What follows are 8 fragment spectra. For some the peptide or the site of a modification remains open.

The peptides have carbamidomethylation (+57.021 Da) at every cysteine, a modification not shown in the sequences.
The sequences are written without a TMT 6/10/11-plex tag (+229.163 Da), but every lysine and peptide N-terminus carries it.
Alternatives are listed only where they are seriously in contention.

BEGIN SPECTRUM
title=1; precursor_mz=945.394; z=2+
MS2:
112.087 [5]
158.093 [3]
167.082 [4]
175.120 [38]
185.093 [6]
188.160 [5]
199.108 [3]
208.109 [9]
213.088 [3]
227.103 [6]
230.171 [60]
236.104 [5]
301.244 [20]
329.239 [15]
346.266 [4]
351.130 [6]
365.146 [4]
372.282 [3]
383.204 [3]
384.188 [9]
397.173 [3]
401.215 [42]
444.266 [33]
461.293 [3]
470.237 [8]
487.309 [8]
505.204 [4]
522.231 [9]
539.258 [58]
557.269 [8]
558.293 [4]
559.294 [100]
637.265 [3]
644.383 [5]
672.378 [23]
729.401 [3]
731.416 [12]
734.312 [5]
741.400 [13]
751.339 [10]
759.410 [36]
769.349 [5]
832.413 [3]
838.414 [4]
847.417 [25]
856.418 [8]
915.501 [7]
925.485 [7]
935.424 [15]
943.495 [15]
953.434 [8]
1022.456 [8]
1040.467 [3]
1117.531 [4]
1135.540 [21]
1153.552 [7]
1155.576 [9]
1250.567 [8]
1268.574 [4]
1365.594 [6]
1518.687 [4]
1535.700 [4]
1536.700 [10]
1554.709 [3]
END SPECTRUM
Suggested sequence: VDDLSPS[Phospho]PDSS[Phospho]PER (50%); or VDDLS[Phospho]PSPDSS[Phospho]PER (40%)
Same sequence; the site is what is uncertain.
Fragment assignments (first sequence):
175.120 → y1
401.215 → y3
329.239 → b1
444.266 → b2
559.294 → b3
672.378 → b4
759.410 → b5
158.093 → y1-NH3
383.204 → y3-H2O
384.188 → y3-NH3
470.237 → y4-H3PO4
557.269 → y5-H3PO4
769.349 → y7-H3PO4
741.400 → b5-H2O
925.485 → b7-H3PO4
301.244 → a1
644.383 → a4
731.416 → a5
167.082 → internal-SP-H2O
185.093 → internal-SP
199.108 → internal-PE-CO
213.088 → internal-PD
227.103 → internal-PE
112.087 → R-NH3 immonium
230.171 → tag ion

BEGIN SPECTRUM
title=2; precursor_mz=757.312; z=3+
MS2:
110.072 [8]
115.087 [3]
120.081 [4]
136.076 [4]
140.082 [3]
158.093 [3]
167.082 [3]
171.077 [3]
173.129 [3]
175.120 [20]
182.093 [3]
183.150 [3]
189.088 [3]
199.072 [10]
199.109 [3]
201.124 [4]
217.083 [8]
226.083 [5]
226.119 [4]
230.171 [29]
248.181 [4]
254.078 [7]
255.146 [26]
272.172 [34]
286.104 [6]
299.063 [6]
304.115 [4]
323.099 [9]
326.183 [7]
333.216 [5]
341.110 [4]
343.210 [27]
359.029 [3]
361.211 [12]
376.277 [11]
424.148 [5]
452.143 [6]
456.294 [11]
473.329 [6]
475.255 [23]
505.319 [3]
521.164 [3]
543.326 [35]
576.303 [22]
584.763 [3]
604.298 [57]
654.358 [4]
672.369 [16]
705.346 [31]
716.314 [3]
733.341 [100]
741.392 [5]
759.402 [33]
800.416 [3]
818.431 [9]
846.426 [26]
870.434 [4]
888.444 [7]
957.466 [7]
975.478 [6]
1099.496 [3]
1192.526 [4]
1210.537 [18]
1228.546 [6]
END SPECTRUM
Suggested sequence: MNEEIS[Phospho]S[Phospho]DSESESLAPR (60%); or MNEEISS[Phospho]DS[Phospho]ESESLAPR (25%); or MNEEIS[Phospho]SDS[Phospho]ESESLAPR (15%)
Same sequence; the site is what is uncertain.
Fragment assignments (first sequence):
175.120 → y1
272.172 → y2
343.210 → y3
456.294 → y4
543.326 → y5
672.369 → y6
759.402 → y7
888.444 → y8
975.478 → y9
361.211 → b1
475.255 → b2
604.298 → b3
733.341 → b4
846.426 → b5
158.093 → y1-NH3
255.146 → y2-NH3
326.183 → y3-NH3
654.358 → y6-H2O
741.392 → y7-H2O
870.434 → y8-H2O
957.466 → y9-H2O
716.314 → b4-NH3
333.216 → a1
576.303 → a3
705.346 → a4
818.431 → a5
173.129 → internal-SL-CO
189.088 → internal-SE-CO
199.072 → internal-SE-H2O
201.124 → internal-SL
217.083 → internal-SE
286.104 → internal-SES-H2O
304.115 → internal-SES
230.171 → tag ion

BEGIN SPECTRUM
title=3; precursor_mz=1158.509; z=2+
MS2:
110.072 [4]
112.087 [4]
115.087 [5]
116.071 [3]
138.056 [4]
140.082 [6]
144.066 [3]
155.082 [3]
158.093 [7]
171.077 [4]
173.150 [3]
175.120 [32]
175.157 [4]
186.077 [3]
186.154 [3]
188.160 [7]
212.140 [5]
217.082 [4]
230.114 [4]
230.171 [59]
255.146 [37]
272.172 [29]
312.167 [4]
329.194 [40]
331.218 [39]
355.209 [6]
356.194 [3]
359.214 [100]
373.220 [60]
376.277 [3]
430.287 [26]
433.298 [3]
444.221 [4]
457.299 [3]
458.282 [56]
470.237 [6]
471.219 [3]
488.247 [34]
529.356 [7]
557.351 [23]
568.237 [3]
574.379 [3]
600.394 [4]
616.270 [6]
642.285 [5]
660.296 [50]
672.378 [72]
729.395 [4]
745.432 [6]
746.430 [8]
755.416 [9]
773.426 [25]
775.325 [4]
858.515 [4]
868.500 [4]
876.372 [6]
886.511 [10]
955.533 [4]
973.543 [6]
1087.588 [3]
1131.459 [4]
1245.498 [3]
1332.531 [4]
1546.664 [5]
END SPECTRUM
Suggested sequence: EVVDTLSNGS[Phospho]ETDGDDTPR (95%)
Fragment assignments:
175.120 → y1
272.172 → y2
373.220 → y3
488.247 → y4
660.296 → y6
775.325 → y7
876.372 → y8
359.214 → b1
458.282 → b2
557.351 → b3
672.378 → b4
773.426 → b5
886.511 → b6
973.543 → b7
1087.588 → b8
158.093 → y1-NH3
255.146 → y2-NH3
355.209 → y3-H2O
356.194 → y3-NH3
470.237 → y4-H2O
471.219 → y4-NH3
642.285 → y6-H2O
1131.459 → y11-H3PO4
1245.498 → y12-H3PO4
1332.531 → y13-H3PO4
1546.664 → y15-H3PO4
755.416 → b5-H2O
868.500 → b6-H2O
955.533 → b7-H2O
331.218 → a1
430.287 → a2
529.356 → a3
745.432 → a5
858.515 → a6
217.082 → internal-DT
112.087 → R-NH3 immonium
230.171 → tag ion

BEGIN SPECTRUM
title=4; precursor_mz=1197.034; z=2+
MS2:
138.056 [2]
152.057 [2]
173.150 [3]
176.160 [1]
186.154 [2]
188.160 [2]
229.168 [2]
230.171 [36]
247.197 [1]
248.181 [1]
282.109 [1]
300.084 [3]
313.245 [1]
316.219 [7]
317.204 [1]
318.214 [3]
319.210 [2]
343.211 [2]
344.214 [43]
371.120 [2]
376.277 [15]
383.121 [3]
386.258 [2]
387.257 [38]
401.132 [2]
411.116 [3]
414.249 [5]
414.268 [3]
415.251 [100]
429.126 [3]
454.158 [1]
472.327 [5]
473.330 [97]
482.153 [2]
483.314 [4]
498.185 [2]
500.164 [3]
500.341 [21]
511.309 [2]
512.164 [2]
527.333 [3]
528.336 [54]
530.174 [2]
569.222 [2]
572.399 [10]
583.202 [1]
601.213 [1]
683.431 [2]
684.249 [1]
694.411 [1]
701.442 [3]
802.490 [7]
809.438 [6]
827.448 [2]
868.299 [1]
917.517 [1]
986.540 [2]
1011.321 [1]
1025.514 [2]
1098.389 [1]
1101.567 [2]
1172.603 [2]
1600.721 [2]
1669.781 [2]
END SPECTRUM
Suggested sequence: NAIPSDS[Phospho]EADS[Phospho]DTEVPK (75%); or NAIPS[Phospho]DSEADS[Phospho]DTEVPK (20%)
Same sequence; the site is what is uncertain.
Fragment assignments (first sequence):
376.277 → y1
473.330 → y2
572.399 → y3
701.442 → y4
802.490 → y5
917.517 → y6
344.214 → b1
415.251 → b2
528.336 → b3
827.448 → b6
683.431 → y4-H2O
986.540 → y7-H3PO4
1101.567 → y8-H3PO4
1172.603 → y9-H3PO4
511.309 → b3-NH3
694.411 → b5-H2O
809.438 → b6-H2O
1025.514 → b8-H3PO4
316.219 → a1
387.257 → a2
500.341 → a3
230.171 → tag ion

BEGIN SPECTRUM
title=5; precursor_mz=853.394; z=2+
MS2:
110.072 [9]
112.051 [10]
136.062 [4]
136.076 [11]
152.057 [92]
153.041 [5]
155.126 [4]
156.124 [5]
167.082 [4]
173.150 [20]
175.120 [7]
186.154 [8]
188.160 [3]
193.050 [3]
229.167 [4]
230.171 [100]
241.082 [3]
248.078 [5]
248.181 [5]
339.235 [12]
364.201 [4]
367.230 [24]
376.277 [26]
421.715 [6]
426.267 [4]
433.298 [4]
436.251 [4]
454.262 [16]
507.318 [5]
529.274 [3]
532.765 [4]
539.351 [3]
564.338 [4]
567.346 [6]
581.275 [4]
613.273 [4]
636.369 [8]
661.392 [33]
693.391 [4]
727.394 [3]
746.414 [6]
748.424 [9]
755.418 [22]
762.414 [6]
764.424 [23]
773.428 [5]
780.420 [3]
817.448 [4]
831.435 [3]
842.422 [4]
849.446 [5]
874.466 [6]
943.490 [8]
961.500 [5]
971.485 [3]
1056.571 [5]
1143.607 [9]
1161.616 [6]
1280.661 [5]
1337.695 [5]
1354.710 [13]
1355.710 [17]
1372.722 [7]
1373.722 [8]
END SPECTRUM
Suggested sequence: HSLS[Phospho]GS[Phospho]SPGMK (45%); or HSLS[Phospho]GSS[Phospho]PGMK (40%)
Same sequence; the site is what is uncertain.
Fragment assignments (first sequence):
376.277 → y1
507.318 → y2
564.338 → y3
661.392 → y4
748.424 → y5
367.230 → b1
454.262 → b2
567.346 → b3
817.448 → y6-H3PO4
874.466 → y7-H3PO4
436.251 → b2-H2O
636.369 → b4-H3PO4
693.391 → b5-H3PO4
339.235 → a1
426.267 → a2
539.351 → a3
110.072 → H immonium
230.171 → tag ion

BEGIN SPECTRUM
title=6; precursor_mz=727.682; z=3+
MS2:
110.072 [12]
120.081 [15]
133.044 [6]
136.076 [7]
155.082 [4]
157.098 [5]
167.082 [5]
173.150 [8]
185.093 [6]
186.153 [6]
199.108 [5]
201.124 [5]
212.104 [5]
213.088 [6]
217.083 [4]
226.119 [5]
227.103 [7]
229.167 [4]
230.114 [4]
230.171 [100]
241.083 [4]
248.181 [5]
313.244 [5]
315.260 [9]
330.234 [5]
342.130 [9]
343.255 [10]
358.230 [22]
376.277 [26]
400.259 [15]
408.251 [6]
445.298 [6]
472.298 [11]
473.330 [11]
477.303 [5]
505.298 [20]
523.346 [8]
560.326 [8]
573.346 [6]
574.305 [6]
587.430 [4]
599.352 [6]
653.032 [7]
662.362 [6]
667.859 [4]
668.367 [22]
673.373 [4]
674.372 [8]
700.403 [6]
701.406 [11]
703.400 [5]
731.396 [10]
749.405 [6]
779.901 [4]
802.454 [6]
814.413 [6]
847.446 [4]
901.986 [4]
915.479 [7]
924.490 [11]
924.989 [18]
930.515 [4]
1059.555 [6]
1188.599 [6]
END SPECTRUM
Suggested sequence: not identified

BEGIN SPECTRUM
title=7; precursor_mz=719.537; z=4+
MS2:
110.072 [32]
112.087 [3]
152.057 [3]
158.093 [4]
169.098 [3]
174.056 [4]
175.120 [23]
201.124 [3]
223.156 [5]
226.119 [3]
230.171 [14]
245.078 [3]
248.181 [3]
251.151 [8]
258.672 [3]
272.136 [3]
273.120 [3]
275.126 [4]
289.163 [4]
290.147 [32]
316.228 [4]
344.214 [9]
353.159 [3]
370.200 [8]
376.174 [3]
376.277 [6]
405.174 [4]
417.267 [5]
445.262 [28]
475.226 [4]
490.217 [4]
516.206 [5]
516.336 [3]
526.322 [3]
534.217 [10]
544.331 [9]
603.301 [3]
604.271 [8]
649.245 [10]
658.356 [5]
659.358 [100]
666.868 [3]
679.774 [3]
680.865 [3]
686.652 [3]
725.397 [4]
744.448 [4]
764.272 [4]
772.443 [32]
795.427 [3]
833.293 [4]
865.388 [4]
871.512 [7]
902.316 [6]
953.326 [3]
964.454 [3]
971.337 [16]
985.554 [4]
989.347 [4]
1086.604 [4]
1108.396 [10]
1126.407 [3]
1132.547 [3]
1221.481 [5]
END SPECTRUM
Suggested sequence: NTVDLVNTHHLHS[Phospho]S[Phospho]S[Phospho]DDEDDR (95%)
Fragment assignments:
175.120 → y1
290.147 → y2
405.174 → y3
534.217 → y4
649.245 → y5
764.272 → y6
344.214 → b1
445.262 → b2
544.331 → b3
659.358 → b4
772.443 → b5
871.512 → b6
985.554 → b7
1086.604 → b8
680.865 → b10^2
158.093 → y1-NH3
272.136 → y2-H2O
273.120 → y2-NH3
516.206 → y4-H2O
833.293 → y7-H3PO4
526.322 → b3-H2O
417.267 → a2
516.336 → a3
744.448 → a5
201.124 → internal-TV
223.156 → internal-HL-CO
245.078 → internal-DE
251.151 → internal-HL
275.126 → internal-HH
353.159 → internal-NTH
376.174 → internal-THH
490.217 → internal-NTHH
110.072 → H immonium
112.087 → R-NH3 immonium
230.171 → tag ion

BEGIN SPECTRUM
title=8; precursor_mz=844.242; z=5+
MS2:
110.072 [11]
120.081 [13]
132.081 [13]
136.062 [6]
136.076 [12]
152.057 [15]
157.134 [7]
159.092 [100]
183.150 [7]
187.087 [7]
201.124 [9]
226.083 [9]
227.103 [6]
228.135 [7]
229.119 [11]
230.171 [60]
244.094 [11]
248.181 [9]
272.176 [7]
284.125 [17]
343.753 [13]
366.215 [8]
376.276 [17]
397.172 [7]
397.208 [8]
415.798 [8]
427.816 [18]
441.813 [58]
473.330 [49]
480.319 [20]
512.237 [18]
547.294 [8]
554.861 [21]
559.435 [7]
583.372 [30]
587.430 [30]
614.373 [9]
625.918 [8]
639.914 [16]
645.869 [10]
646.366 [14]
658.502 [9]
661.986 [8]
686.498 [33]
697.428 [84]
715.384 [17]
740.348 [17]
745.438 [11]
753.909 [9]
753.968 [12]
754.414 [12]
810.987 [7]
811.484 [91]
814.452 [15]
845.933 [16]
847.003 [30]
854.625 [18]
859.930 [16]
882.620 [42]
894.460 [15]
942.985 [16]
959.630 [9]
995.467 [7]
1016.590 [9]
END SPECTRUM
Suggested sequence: KVPVPEGLDLDAWINEPPS[Phospho]DSESEDEKPK (85%); or KVPVPEGLDLDAWINEPPSDS[Phospho]ESEDEKPK (10%)
Same sequence; the site is what is uncertain.
Fragment assignments (first sequence):
376.276 → y1
473.330 → y2
415.798 → y3^2
959.630 → y4
480.319 → y4^2
645.869 → y7^2
753.909 → y9^2
587.430 → b1
686.498 → b2
343.753 → b2^2
882.620 → b4
441.813 → b4^2
554.861 → b6^2
583.372 → b7^2
639.914 → b8^2
697.428 → b9^2
753.968 → b10^2
811.484 → b11^2
847.003 → b12^2
845.933 → y11-H3PO4^2
894.460 → y12-H3PO4^2
942.985 → y13-H3PO4^2
559.435 → a1
658.502 → a2
854.625 → a4
201.124 → internal-LD-CO
226.083 → internal-NE-H2O
227.103 → internal-PE
228.135 → internal-IN
229.119 → internal-LD
244.094 → internal-NE
284.125 → internal-PEG
397.208 → internal-PEGL
512.237 → internal-PEGLD
159.092 → W immonium
230.171 → tag ion
646.366 → y7^2 iso1
754.414 → y9^2 iso1

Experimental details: Organism: Mus musculus. The study examines signaling changes underlying beta-cell dysfunction in obese diabetic db/db mice and their recovery toward a normal phenotype when moved from a hyperglycemic to a euglycemic environment. Pancreatic islets from db/db and wild-type mice were profiled by TMT-based quantitative phosphoproteomics and sialylated N-glycopeptide proteomics.